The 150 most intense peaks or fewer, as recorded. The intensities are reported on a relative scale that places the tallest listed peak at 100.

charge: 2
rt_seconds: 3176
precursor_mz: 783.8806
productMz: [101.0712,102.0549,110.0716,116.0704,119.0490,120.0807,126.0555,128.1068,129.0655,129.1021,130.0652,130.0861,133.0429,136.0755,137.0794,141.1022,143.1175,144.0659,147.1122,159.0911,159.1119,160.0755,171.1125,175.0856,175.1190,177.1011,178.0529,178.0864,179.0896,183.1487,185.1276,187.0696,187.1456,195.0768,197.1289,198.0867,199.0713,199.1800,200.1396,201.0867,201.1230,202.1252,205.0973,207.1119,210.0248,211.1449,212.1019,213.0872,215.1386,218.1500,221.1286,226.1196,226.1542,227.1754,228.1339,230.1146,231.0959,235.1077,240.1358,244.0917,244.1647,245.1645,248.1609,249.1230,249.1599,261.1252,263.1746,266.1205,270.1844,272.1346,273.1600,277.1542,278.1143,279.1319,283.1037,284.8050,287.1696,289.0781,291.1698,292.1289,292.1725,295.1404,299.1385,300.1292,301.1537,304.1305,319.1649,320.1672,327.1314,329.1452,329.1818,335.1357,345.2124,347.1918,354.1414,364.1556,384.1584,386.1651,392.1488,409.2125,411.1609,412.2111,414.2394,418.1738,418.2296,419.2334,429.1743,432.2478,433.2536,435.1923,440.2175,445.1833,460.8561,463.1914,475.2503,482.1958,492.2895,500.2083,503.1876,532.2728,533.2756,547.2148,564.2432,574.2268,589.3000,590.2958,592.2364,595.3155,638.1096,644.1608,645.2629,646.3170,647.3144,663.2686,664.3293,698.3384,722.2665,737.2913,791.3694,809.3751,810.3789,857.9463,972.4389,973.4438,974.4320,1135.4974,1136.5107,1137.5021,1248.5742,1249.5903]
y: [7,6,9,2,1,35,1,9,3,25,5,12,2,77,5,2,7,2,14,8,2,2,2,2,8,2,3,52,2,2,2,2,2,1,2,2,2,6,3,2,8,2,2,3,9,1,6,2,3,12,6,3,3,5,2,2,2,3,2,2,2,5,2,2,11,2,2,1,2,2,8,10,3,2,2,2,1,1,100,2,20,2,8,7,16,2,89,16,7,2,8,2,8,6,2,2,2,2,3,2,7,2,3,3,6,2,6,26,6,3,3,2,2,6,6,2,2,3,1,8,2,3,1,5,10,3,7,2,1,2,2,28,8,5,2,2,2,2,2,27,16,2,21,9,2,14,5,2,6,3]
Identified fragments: 147.1122: y1, 218.1500: y2, 347.1918: y3, 418.2296: y4, 475.2503: y5, 532.2728: y6, 589.3000: y7, 646.3170: y8, 809.3751: y9, 972.4389: y10, 1135.4974: y11, 1248.5742: y12, 319.1649: b2, 432.2478: b3, 595.3155: b4, 129.1021: y1-H2O, 130.0861: y1-NH3, 200.1396: y2-H2O, 201.1230: y2-NH3, 329.1818: y3-H2O, 791.3694: y9-H2O, 301.1537: b2-H2O, 414.2394: b3-H2O, 178.0864: a1, 291.1698: a2, 101.0712: int(GA-CO), 129.0655: int(GA), 199.1800: int(LL-CO), 201.0867: int(AE), 227.1754: int(LL), 249.1599: int(LY-CO), 277.1542: int(LY), 278.1143: int(YGG), 299.1385: int(YY-CO), 327.1314: int(YY), 329.1452: int(GAEA), 335.1357: int(YGGG), 440.2175: int(LYY), 547.2148: int(YYYG), 102.0549: imm. E, 136.0755: imm. Y, 137.0794: imm. Y isotope, 179.0896: a1 isotope, 202.1252: y2-NH3 isotope, 292.1725: a2 isotope, 320.1672: b2 isotope, 419.2334: y4 isotope, 433.2536: b3 isotope, 533.2756: y6 isotope, 647.3144: y8 isotope, 810.3789: y9 isotope, 973.4438: y10 isotope, 1136.5107: y11 isotope
Sequence: (+42.01)-YLLYYYGGGGAEAK - firm, 99%
Cleavages seen: 12 of 13
From protein: Mitochondrial pyruvate carrier 1-like protein (MPC1L, P0DKB6)
Protein positions: 100-113
Precursor neutral mass: 1565.747 Da
Order taken from the database: Y1-L2

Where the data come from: The sample was obtained from Homo sapiens. Recorded for this sample: material: ejaculated spermatozoa. Digest: trypsin. For these spectra the fragmentation method was HCD.